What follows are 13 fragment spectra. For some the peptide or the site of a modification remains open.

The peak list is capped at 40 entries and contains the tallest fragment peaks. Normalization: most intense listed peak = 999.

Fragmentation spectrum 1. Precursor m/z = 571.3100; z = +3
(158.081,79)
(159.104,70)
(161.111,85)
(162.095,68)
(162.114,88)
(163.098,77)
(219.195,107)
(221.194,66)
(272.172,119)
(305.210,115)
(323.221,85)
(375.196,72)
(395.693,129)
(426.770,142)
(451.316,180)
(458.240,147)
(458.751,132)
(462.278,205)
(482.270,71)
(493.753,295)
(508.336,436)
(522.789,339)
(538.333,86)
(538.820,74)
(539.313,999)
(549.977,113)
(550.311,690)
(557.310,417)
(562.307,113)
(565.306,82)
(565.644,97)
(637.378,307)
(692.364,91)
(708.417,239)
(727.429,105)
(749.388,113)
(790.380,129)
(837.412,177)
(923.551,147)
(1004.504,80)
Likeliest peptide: [+304.2054]-SWNGPSAAEGK[+304.2054]
ID confidence: 0.99
Molecular formula: C61[13C]14H118N20[15N]2O23
Theoretical neutral mass: 1710.9151 Da
Precursor mass error: -4.0 ppm
From protein: Uncharacterized protein (PTTT1_LOCUS6663, A0A8J9T693)
Location: 246-256
Observed mass: 1710.908 Da
Assignments: {"451.316": "y1", "508.336": "y2", "637.378": "y3", "708.417": "y4", "482.270": "y7(2+)", "692.364": "b3", "749.388": "b4", "1004.504": "b7", "565.306": "precursor-H2O(3+)", "305.210": "intact tag", "565.644": "precursor-H2O(3+) iso1"}

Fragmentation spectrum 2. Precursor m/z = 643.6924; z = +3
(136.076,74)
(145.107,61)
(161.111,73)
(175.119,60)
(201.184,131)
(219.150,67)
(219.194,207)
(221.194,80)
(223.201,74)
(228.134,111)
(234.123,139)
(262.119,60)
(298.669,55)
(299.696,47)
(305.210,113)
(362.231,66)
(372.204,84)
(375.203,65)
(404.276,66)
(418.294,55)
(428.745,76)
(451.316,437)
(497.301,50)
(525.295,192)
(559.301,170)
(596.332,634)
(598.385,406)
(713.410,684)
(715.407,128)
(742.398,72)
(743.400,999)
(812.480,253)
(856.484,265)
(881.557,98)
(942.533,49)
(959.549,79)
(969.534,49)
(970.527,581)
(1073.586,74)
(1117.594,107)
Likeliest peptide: [+304.2054]-GYAFINFVDFK[+304.2054]
ID confidence: 0.99
Molecular formula: C80[13C]14H137N19[15N]2O22
Theoretical neutral mass: 1928.0657 Da
Precursor mass error: -5.4 ppm
From protein: RRM domain-containing protein (PTTT1_LOCUS51724, A0A8J9TFU0)
Location: 60-70
Observed mass: 1928.055 Da
Assignments: {"451.316": "y1", "598.385": "y2", "299.696": "y2(2+)", "713.410": "y3", "812.480": "y4", "959.549": "y5", "1073.586": "y6", "362.231": "b1", "525.295": "b2", "596.332": "b3", "743.400": "b4", "856.484": "b5", "970.527": "b6", "1117.594": "b7", "497.301": "a2", "715.407": "a4", "942.533": "a6", "228.134": "int IN", "234.123": "int NF-CO", "262.119": "int NF", "375.203": "int FIN", "136.076": "immonium Y", "305.210": "intact tag"}

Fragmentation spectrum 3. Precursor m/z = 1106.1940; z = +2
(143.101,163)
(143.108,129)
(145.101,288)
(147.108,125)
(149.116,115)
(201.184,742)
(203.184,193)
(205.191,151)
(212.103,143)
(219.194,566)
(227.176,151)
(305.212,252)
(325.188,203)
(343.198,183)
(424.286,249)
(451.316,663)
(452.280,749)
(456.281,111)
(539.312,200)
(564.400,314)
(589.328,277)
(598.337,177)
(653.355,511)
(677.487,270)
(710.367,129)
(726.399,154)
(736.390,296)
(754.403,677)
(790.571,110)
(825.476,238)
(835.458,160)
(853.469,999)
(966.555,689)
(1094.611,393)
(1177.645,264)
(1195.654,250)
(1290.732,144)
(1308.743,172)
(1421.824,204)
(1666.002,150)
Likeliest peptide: [+304.2054]-FSNTVLQTLLILLK[+304.2054]
ID confidence: 0.99
Molecular formula: C90[13C]14H179N23[15N]2O26
Theoretical neutral mass: 2210.3863 Da
Precursor mass error: -5.8 ppm
From protein: Vesicle-fusing ATPase (PHATRDRAFT_12620, B7G0L9)
Location: 412-425
Observed mass: 2210.373 Da
Assignments: {"451.316": "y1", "564.400": "y2", "677.487": "y3", "790.571": "y4", "452.280": "b1", "539.312": "b2", "653.355": "b3", "754.403": "b4", "853.469": "b5", "966.555": "b6", "1094.611": "b7", "1195.654": "b8", "1308.743": "b9", "1421.824": "b10", "736.390": "b4-H2O", "835.458": "b5-H2O", "1177.645": "b8-H2O", "1290.732": "b9-H2O", "424.286": "a1", "825.476": "a5", "227.176": "int LL", "325.188": "int LQT-H2O", "343.198": "int LQT", "456.281": "int LQTL", "305.212": "intact tag"}

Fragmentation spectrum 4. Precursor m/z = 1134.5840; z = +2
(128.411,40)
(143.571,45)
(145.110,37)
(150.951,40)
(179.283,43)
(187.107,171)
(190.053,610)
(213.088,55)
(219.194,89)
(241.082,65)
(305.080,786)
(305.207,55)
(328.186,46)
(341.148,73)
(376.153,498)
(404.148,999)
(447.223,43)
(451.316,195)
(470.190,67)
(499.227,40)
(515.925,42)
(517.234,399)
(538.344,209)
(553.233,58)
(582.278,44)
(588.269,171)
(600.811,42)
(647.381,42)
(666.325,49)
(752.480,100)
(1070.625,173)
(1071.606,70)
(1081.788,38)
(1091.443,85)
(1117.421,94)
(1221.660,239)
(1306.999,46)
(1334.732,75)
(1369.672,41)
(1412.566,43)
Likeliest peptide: [+42.0106]-M[+15.9949]DVLASSTALPDQETLSK[+304.2054]
ID confidence: 0.99
Molecular formula: C89[13C]7H162N23[15N]O36S
Theoretical neutral mass: 2267.1509 Da
Precursor mass error: +1.1 ppm
From protein: Uncharacterized protein (PTTT1_LOCUS26709, A0A8J9SAN1)
Location: 1-18
Observed mass: 2267.153 Da
Assignments: {"451.316": "y1", "538.344": "y2", "752.480": "y4", "1221.660": "y8", "190.053": "b1", "305.080": "b2", "404.148": "b3", "517.234": "b4", "588.269": "b5", "241.082": "b2-CH4SO", "376.153": "a3", "213.088": "int PD", "328.186": "int DVL", "470.190": "int PDQE"}

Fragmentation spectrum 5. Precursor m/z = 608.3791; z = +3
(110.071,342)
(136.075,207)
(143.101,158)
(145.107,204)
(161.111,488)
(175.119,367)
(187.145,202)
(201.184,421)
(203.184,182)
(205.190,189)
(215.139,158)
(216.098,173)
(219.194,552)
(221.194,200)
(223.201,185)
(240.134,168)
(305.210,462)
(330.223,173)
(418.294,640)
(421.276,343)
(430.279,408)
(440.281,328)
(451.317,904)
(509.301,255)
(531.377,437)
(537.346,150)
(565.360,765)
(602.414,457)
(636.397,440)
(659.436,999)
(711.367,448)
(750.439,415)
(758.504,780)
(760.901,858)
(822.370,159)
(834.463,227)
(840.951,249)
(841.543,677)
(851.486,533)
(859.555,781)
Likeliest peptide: [+304.2054]-LLAGVTITNANK[+304.2054]
ID confidence: 0.99
Molecular formula: C67[13C]14H143N21[15N]2O23
Theoretical neutral mass: 1822.1138 Da
Precursor mass error: +0.9 ppm
From protein: Uncharacterized protein (PTTT1_LOCUS11154, A0A8J9SYL6)
Location: 1277-1288
Observed mass: 1822.115 Da
Assignments: {"451.317": "y1", "565.360": "y2", "636.397": "y3", "750.439": "y4", "851.486": "y5", "418.294": "b1", "531.377": "b2", "602.414": "b3", "659.436": "b4", "758.504": "b5", "859.555": "b6", "834.463": "y5-NH3", "841.543": "b6-H2O", "187.145": "int TI-CO", "215.139": "int TI", "216.098": "int TN", "305.210": "intact tag"}

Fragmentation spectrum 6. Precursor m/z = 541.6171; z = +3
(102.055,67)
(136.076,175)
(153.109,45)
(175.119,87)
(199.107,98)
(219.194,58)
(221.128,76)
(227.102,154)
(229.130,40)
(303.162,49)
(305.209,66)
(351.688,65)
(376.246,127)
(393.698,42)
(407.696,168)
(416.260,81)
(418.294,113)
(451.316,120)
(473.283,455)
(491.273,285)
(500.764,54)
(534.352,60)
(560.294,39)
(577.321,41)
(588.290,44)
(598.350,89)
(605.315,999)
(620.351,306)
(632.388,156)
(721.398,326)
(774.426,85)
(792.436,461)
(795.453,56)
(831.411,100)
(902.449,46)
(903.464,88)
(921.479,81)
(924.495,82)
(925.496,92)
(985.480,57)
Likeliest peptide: [+304.2054]-ADNPEATFGGIAR
ID confidence: 0.99
Molecular formula: C63[13C]7H111N20[15N]O23
Theoretical neutral mass: 1621.8367 Da
Precursor mass error: -4.4 ppm
From protein: HMG box domain-containing protein (PTTT1_LOCUS4182, A0A8J9TDQ7)
Location: 79-91
Observed mass: 1621.829 Da
Assignments: {"175.119": "y1", "416.260": "y4", "473.283": "y5", "620.351": "y6", "721.398": "y7", "792.436": "y8", "921.479": "y9", "376.246": "b1", "491.273": "b2", "605.315": "b3", "831.411": "b5", "902.449": "b6", "229.130": "y2-NH3", "774.426": "y8-H2O", "903.464": "y9-H2O", "500.764": "y10-H2O(2+)", "588.290": "b3-NH3", "985.480": "b7-H2O", "577.321": "a3", "199.107": "int PE-CO", "227.102": "int PE", "102.055": "immonium E"}

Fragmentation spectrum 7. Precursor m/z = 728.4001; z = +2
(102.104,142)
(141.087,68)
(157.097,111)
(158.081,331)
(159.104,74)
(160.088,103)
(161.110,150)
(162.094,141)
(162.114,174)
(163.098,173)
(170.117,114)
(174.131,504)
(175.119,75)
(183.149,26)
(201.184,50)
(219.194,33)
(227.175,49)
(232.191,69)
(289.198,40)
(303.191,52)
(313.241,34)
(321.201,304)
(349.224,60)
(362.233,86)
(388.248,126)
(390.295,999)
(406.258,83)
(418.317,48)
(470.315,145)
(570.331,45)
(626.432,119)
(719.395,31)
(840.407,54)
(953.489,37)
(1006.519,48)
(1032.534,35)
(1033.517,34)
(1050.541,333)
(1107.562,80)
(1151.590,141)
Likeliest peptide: [+304.2054]-TPLSTTTSSTR
ID confidence: 0.90
Molecular formula: C53[13C]7H106N17[15N]O23
Theoretical neutral mass: 1454.7883 Da
Precursor mass error: -1.8 ppm
From protein: Coenzyme Q-binding protein COQ10 START domain-containing protein (PHATRDRAFT_48941, B7G8Y3)
Location: 189-199
Observed mass: 1454.786 Da
Assignments: {"175.119": "y1", "840.407": "y8", "953.489": "y9", "1050.541": "y10", "406.258": "b1", "1032.534": "y10-H2O", "1033.517": "y10-NH3", "719.395": "precursor-H2O(2+)"}

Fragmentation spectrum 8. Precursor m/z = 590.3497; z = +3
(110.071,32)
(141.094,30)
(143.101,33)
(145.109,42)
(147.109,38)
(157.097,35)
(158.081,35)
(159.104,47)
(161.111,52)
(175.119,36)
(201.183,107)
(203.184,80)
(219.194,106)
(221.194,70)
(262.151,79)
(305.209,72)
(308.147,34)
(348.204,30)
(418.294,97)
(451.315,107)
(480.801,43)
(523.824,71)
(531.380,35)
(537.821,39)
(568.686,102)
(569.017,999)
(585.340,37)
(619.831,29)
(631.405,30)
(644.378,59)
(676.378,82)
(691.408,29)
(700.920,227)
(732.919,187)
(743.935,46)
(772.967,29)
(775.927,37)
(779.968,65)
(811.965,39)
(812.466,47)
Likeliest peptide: [+304.2054]-ILC[+57.0215]LRNPM[+15.9949]K[+304.2054]
ID confidence: 0.90
Molecular formula: C63[13C]14H137N21[15N]2O19S2
Theoretical neutral mass: 1768.0313 Da
Precursor mass error: -2.3 ppm
From protein: Uncharacterized protein (PHATRDRAFT_49964, B7GCG4)
Location: 376-384
Observed mass: 1768.027 Da
Assignments: {"451.315": "y1", "348.204": "y3(2+)", "619.831": "y7(2+)", "676.378": "y8(2+)", "418.294": "b1", "531.380": "b2", "691.408": "b3", "480.801": "b5(2+)", "537.821": "b6(2+)", "631.405": "y3-CH4SO", "644.378": "y8-CH4SO(2+)", "569.017": "precursor-CH4SO(3+)", "305.209": "intact tag"}

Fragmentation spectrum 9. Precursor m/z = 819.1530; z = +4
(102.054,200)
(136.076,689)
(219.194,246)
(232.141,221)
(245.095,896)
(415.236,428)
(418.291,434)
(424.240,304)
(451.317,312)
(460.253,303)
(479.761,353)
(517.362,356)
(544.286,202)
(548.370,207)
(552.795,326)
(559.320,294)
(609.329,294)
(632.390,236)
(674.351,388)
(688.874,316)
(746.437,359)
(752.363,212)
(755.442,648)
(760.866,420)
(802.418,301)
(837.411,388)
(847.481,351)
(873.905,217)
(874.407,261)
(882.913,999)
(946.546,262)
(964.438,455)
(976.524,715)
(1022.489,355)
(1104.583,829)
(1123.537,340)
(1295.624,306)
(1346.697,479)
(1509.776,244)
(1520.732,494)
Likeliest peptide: [+304.2054]-LVDNTEQLEYPM[+15.9949]PQTATGQYDVEVGR
ID confidence: 0.99
Molecular formula: C134[13C]7H221N36[15N]O50S
Theoretical neutral mass: 3272.5814 Da
Precursor mass error: +0.5 ppm
From protein: aspartate-semialdehyde dehydrogenase (PHATRDRAFT_10757, B7FUX7)
Location: 272-297
Observed mass: 3272.583 Da
Assignments: {"232.141": "y2", "460.253": "y4", "559.320": "y5", "674.351": "y6", "837.411": "y7", "1022.489": "y9", "1123.537": "y10", "1295.624": "y12", "1520.732": "y14", "760.866": "y14(2+)", "882.913": "y16(2+)", "964.438": "y17(2+)", "418.291": "b1", "517.362": "b2", "632.390": "b3", "746.437": "b4", "847.481": "b5", "976.524": "b6", "1104.583": "b7", "1346.697": "b9", "1509.776": "b10", "752.363": "y14-NH3(2+)", "873.905": "y16-H2O(2+)", "874.407": "y16-NH3(2+)", "245.095": "int PM[+15.9949]", "102.054": "immonium E", "136.076": "immonium Y"}

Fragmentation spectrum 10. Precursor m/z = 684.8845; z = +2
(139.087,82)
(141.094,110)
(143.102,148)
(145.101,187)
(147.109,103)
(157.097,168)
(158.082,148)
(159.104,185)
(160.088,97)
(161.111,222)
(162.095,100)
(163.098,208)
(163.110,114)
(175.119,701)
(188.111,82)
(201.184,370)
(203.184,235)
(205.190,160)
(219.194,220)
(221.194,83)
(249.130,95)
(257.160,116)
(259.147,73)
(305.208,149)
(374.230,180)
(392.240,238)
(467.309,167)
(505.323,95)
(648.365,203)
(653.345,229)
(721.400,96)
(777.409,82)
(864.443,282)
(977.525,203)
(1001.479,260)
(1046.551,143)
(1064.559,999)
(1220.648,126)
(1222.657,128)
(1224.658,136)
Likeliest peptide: [+304.2054]-LSSSESVTVR
ID confidence: 0.80
Alternatives: [+304.2054]-SLSSESVTVR [0.05]
The order of two neighbouring residues is in doubt.
Observed mass: 1367.754 Da
Assignments (top candidate): {"175.119": "y1", "777.409": "y7", "864.443": "y8", "505.323": "b2", "257.160": "y2-NH3"}

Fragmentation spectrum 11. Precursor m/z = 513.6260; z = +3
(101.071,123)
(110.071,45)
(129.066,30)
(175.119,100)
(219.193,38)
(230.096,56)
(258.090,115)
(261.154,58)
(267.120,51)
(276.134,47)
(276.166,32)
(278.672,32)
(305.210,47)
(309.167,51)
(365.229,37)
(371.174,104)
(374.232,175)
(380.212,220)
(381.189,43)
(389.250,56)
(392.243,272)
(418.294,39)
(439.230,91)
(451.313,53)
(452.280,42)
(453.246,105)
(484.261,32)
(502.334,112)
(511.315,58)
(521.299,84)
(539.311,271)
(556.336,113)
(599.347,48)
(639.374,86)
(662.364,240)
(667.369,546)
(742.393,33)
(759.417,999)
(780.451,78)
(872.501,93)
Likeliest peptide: [+304.2054]-SFQLPC[+57.0215]LITR
ID confidence: 0.99
Molecular formula: C62[13C]7H115N18[15N]O18S
Theoretical neutral mass: 1537.8593 Da
Precursor mass error: -2.1 ppm
From protein: NAD(P)-binding domain-containing protein (PHATRDRAFT_47152, B7G2N7)
Location: 250-259
Observed mass: 1537.856 Da
Assignments: {"175.119": "y1", "276.166": "y2", "389.250": "y3", "502.334": "y4", "662.364": "y5", "759.417": "y6", "380.212": "y6(2+)", "872.501": "y7", "392.243": "b1", "539.311": "b2", "667.369": "b3", "780.451": "b4", "742.393": "y6-NH3", "521.299": "b2-H2O", "511.315": "a2", "639.374": "a3", "230.096": "int PC[+57.0215]-CO", "258.090": "int PC[+57.0215]", "276.134": "int FQ", "371.174": "int LPC[+57.0215]", "484.261": "int LPC[+57.0215]L", "101.071": "immonium Q", "305.210": "intact tag"}

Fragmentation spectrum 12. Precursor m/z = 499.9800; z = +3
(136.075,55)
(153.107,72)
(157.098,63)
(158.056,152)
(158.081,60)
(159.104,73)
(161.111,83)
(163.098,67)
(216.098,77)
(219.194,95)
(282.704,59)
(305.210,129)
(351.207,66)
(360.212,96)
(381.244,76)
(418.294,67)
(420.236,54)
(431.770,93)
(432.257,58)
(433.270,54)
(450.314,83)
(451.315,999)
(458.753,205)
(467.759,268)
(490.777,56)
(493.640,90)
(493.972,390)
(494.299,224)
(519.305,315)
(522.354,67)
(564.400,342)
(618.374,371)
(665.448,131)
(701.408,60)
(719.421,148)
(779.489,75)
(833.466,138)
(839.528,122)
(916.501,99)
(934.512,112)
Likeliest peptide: [+304.2054]-DVVTNTLK[+304.2054]
ID confidence: 0.90
Molecular formula: C52[13C]14H116N16[15N]2O20
Theoretical neutral mass: 1496.9024 Da
Precursor mass error: +10.5 ppm
From protein: 3-hydroxy-3-methylglutaryl coenzyme A reductase (PHATRDRAFT_16870, B7GE13)
Location: 209-216
Observed mass: 1496.918 Da
Assignments: {"451.315": "y1", "564.400": "y2", "282.704": "y2(2+)", "665.448": "y3", "779.489": "y4", "420.236": "b1", "519.305": "b2", "618.374": "b3", "719.421": "b4", "833.466": "b5", "934.512": "b6", "381.244": "y4-H2O(2+)", "431.770": "y5-H2O(2+)", "432.257": "y5-NH3(2+)", "701.408": "b4-H2O", "916.501": "b6-H2O", "493.972": "precursor-H2O(3+)", "494.299": "precursor-NH3(3+)", "216.098": "int TN", "305.210": "intact tag"}

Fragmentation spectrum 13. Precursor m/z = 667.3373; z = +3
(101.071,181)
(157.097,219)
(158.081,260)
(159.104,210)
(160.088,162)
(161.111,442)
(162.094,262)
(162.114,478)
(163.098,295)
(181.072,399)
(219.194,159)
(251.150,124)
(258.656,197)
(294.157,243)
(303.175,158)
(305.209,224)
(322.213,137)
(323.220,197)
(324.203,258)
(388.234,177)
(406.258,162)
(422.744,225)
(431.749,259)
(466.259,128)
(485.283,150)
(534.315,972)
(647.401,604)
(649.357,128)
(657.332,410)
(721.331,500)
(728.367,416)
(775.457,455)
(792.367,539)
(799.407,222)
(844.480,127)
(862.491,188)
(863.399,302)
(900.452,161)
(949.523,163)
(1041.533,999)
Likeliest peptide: [+304.2054]-TQLQSSSTAAGDM[+15.9949]VAGR
ID confidence: 0.99
Molecular formula: C73[13C]7H138N25[15N]O31S
Theoretical neutral mass: 1998.9947 Da
Precursor mass error: -2.3 ppm
From protein: Mitochondrial carrier protein (PTTT1_LOCUS7157, A0A8J9T6G8)
Location: 23-39
Observed mass: 1998.990 Da
Assignments: {"303.175": "y3", "721.331": "y7", "792.367": "y8", "863.399": "y9", "406.258": "b1", "534.315": "b2", "647.401": "b3", "775.457": "b4", "862.491": "b5", "949.523": "b6", "485.283": "y5-CH4SO", "657.332": "y7-CH4SO", "728.367": "y8-CH4SO", "799.407": "y9-CH4SO", "900.452": "y10-CH4SO", "844.480": "b5-H2O", "101.071": "immonium Q", "305.209": "intact tag"}

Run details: Organism(s): Phaeodactylum tricornutum. The protein sample was treated with trypsin for digestion. MS/MS acquired on LTQ Orbitrap Velos.